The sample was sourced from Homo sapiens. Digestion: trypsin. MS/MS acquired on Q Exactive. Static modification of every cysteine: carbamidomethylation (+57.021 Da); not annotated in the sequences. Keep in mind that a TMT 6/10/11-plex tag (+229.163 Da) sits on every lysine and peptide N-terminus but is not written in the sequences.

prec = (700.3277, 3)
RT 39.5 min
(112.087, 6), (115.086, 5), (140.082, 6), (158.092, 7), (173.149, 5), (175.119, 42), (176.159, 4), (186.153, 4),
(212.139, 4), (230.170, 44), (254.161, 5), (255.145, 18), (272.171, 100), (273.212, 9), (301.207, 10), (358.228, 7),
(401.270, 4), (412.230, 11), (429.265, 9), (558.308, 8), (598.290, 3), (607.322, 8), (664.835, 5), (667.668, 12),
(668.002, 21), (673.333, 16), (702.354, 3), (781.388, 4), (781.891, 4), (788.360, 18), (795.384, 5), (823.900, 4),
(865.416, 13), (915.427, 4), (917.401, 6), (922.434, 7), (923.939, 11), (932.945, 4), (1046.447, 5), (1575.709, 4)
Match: AGAEDDEEKGEGT[+79.9663]PR
Estimated confidence: 99%
PTMs: phosphorylation on T13; Error: -0.4 ppm; Share of listed intensity explained: 86%; Backbone bonds with an ion: 13 of 14; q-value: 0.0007; Species: Homo sapiens; Precursor neutral mass: 2097.961 Da
Peaks accounted for:
272.171	y2
230.170	intact tag
175.119	y1
668.002	precursor-H3PO4 3+ 13C
788.360	b6
255.145	y2-NH3
673.333	b5
865.416	b13-H3PO4 2+
667.668	precursor-H3PO4 3+
412.230	y4-H3PO4
301.207	b1
273.212	a1
429.265	b3
558.308	b4
607.322	y9-H3PO4 2+
358.228	b2
158.092	y1-NH3
917.401	b7
112.087	immonium R-NH3
795.384	b11 2+
1046.447	b8
254.161	y2-H2O
664.835	y10-H3PO4 2+
401.270	a3
823.900	b12 2+
702.354	b9 2+
598.290	y6-H3PO4